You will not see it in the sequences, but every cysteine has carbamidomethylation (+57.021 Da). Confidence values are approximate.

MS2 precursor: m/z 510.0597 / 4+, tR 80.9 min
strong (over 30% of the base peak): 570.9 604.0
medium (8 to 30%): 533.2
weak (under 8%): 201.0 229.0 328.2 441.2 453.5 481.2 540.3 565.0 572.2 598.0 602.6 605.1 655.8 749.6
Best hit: DIVLVGGSTRIPKVQRLVS, probability 90%
Modifications: none | Precursor error: -0.4 ppm | Share of listed intensity explained: 93% | Bonds covered: 5 of 18 | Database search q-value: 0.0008 | Protein match: Ribosome-associated molecular chaperone sks2 (sks2, Q10284) | Species: Schizosaccharomyces pombe | Neutral mass: 2036.210 Da | Order not shown by the fragments: D1-I2, G7-S19
Assignments:
* 481.2 = y13³⁺
* 533.2 = y15³⁺
* 570.9 = y16³⁺
* 604.0 = y17³⁺
* 229.0 = b2
* 328.2 = b3
* 441.2 = b4
* 540.3 = b5
* 201.0 = a2

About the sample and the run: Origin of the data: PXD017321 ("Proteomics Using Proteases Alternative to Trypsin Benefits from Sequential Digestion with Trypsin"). Taxon: Schizosaccharomyces pombe OY26. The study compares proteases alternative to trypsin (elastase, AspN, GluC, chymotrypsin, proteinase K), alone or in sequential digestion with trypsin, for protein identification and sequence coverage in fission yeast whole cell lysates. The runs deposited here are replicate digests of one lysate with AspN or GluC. Cells lysed in RIPA with protease inhibitors, short in-gel run on 4-12% Bis-Tris gel, reduction/alkylation, in-gel digestion (AspN or GluC, 16 h), C18 StageTip desalting; nanoLC C18 110 min gradient, Orbitrap Elite, top-20 CID in ion trap. Sample details: strain: oy26; material: whole cell lysate; extract: in-gel digest with AspN. Protein cleavage by Asp-N. Spectra from LTQ Orbitrap Elite, fragmentation method CID. Low-resolution MS/MS; allow 0.5 m/z on fragment masses.